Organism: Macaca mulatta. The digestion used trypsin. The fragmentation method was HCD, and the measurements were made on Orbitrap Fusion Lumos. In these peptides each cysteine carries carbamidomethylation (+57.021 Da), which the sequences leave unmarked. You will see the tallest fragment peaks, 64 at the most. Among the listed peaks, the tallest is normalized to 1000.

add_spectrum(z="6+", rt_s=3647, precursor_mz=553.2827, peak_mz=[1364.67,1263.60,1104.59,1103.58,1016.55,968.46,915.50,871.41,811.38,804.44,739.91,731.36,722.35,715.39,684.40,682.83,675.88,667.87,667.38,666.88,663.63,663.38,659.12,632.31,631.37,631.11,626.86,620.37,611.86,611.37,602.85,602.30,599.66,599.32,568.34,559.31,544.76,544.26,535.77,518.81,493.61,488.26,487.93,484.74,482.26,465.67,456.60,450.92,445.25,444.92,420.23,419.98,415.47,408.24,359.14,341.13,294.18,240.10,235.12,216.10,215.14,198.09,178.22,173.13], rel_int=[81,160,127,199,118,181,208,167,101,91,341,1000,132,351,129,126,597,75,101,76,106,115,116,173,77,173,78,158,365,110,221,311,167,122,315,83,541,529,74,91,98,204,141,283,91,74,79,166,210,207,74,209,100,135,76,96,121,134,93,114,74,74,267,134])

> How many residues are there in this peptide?
Number of residues: 29.

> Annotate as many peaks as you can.
SQ-H2O internal 198.09
SQ internal 216.10
y2 294.18
CPT-H2O internal 341.13
CPT internal 359.14
b11^3 408.24
b12^3 450.92
y4 488.26
b13^3 493.61
b9^2 518.81
b10^2 568.34
y5 602.30
b11-H2O^2 602.85
b11^2 611.86
y11^2 632.31
b12-H2O^2 666.88
b12-NH3^2 667.38
b12^2 675.88
y12^2 682.83
y6 715.39
y13-H2O^2 722.35
y13^2 731.36
b13^2 739.91
y14^2 811.38
y8 915.50
y9 1016.55
y10 1103.58
y11 1263.60
y12 1364.67

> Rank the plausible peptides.
1) KGHVLFRPTVSQQQSCPTCSTSLLNGHFK (prob. 99%)

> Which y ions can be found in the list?
y2, y4, y5, y6, y8, y9, y10, y11, y12, y13 and y14.